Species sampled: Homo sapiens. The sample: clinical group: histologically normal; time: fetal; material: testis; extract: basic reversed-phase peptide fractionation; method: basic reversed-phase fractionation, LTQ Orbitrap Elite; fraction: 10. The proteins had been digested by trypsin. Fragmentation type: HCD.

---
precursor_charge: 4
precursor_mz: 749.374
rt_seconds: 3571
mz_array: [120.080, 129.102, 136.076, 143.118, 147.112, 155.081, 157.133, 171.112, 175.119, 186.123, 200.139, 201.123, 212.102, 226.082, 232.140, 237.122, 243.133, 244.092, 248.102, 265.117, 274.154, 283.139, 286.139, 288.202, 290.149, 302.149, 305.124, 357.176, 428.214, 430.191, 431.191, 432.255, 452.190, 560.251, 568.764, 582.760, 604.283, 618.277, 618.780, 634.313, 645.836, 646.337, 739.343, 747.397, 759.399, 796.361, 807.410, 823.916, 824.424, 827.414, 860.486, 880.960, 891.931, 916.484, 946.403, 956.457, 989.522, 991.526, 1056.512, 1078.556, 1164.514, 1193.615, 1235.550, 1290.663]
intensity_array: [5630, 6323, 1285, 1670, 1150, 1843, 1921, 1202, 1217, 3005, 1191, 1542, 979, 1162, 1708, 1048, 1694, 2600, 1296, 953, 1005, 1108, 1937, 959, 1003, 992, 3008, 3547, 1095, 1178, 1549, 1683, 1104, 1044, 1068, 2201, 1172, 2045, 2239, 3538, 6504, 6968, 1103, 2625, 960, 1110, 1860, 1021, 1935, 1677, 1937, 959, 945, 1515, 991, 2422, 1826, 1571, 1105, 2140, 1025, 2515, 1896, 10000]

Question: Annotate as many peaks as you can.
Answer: 147.112 = y1, 432.255 = y3, 634.313 = y5, 747.397 = y6, 860.486 = y7, 989.522 = y8, 1193.615 = y10, 1290.663 = y11, 645.836 = y11(2+), 759.399 = y13(2+), 823.916 = y14(2+), 186.123 = b2, 430.191 = b4, 946.403 = b9, 1164.514 = b11, 582.760 = b11(2+), 1235.550 = b12, 618.277 = b12(2+), 739.343 = b14(2+), 796.361 = b15(2+), 129.102 = y1-18, 155.081 = int PG, 201.123 = int LS, 226.082 = int EN-18, 243.133 = int IE, 244.092 = int EN, 290.149 = int FAA, 302.149 = int PGF, 357.176 = int IEN, 428.214 = int AIEN, 431.191 = int PGFE, 120.080 = Imm-F, 618.780 = b12(2+) 13C, 646.337 = y11(2+) 13C, 824.424 = y14(2+) 13C

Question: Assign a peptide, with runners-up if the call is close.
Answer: GKEDGKDSEFAAIENLPGFELLSDREK
Probability correct: 99%

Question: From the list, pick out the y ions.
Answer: y1, y3, y5, y6, y7, y8, y10, y11, y13 and y14.

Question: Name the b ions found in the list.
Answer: b2, b4, b9, b11, b12, b14 and b15.